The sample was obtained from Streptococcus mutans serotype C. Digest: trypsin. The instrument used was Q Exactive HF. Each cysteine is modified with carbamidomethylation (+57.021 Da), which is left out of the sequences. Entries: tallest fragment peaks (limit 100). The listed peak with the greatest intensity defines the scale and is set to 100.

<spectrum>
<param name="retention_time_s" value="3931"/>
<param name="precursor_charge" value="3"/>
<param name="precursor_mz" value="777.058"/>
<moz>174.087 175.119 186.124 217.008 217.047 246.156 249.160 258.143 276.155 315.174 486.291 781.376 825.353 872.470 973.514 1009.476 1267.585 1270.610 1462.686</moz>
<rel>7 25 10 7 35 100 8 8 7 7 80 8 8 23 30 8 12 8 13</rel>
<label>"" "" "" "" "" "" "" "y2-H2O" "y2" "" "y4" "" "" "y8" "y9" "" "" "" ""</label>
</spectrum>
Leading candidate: VLSGHSAIDESM[Oxidation]LTGESIPIEK
How sure: 60%
Precursor neutral mass: 2328.152 Da